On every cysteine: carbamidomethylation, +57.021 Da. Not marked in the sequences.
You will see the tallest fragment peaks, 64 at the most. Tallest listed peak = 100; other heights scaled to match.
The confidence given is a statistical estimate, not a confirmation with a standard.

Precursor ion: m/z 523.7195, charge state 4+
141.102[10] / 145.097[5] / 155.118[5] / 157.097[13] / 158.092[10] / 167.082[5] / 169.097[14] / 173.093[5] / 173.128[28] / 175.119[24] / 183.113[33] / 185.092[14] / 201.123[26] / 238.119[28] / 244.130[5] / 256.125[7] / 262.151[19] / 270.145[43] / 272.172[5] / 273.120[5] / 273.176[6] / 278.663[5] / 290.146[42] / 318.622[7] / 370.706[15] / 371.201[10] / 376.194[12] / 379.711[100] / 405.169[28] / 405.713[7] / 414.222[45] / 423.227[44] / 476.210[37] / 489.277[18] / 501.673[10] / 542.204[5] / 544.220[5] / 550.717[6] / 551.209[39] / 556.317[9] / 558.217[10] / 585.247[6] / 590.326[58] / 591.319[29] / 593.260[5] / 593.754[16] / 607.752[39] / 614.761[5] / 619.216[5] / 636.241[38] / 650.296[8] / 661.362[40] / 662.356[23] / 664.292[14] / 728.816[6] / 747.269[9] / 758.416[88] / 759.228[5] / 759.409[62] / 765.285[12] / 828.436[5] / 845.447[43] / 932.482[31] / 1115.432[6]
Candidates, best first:
#1 VN[Deamidated]KECCHGDLLECADDR	0.95
Formula: C81H130N26O33S3; Theoretical neutral mass: 2090.8456 Da; Mass error: +1.6 ppm; Share of listed intensity explained: 24%; Cleavages seen: 8 of 16; Source protein: Albumin (Alb, P07724); Position in protein: 265-281; Organism: Mus musculus; Neutral mass: 2090.849 Da
Fragment assignments:
y1 175.119
y2 290.146
y3 405.169
y4 476.210
y5 636.241
y5^2 318.622
y6 765.285
b9^2 551.209
b10^2 607.752
b11^2 664.292
b12^2 728.816
y1-NH3 158.092
y2-NH3 273.120
y5-NH3 619.216
y6-H2O 747.269
b9-H2O^2 542.204

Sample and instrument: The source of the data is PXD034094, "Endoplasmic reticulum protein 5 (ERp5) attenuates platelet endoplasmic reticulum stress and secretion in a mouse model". The sample material stems from Mus musculus. Recorded for this sample: genotype: wild type; material: platelet releasate; treatment: thrombin 0.5 U/ml; time: 5 min; sex: male. Protein digestion was performed with trypsin. Instrument and fragmentation method: Q Exactive HF, HCD.